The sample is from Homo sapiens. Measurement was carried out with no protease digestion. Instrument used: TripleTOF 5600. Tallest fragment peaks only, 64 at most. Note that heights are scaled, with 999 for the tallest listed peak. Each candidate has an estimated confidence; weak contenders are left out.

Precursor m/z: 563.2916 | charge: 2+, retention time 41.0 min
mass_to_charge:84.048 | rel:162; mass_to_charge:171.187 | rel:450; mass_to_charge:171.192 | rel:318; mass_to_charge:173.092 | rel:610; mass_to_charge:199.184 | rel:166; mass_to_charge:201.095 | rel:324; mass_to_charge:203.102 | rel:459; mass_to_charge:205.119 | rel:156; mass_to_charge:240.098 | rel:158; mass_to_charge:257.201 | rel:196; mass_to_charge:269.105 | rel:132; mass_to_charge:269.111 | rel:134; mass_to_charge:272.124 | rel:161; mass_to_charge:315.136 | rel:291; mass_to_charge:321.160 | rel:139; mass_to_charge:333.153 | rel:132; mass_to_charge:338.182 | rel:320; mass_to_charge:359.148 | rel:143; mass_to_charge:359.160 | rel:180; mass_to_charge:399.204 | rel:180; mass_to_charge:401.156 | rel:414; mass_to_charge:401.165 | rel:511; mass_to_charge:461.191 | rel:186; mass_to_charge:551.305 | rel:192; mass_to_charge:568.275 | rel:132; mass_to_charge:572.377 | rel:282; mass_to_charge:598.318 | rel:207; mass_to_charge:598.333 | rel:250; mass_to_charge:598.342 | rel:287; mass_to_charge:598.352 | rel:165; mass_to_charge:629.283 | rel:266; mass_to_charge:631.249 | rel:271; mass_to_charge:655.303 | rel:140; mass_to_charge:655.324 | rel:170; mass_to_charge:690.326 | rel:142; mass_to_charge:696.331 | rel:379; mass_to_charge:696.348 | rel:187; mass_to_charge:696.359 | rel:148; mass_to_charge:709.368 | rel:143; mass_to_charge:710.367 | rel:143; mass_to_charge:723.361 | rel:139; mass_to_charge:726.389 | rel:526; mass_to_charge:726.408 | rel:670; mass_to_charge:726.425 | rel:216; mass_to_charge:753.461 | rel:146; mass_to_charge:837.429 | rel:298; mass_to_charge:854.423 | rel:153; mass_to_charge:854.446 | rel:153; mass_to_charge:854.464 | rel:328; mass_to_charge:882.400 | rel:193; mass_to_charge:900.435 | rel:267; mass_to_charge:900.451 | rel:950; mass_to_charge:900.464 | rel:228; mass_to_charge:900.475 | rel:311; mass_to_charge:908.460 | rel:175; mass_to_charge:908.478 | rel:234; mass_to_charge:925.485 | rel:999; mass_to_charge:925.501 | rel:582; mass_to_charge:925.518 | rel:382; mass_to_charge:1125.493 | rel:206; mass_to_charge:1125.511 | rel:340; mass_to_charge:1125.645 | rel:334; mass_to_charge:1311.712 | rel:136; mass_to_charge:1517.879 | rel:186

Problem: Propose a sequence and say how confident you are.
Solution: AEAQQFLRY (99%)

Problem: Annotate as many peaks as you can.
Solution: 338.18 = y2, 598.33 = y4, 726.39 = y5, 854.45 = y6, 925.49 = y7, 272.12 = b3, 321.16 = y2-NH3, 709.37 = y5-NH3, 837.43 = y6-NH3, 908.46 = y7-NH3, 173.09 = a2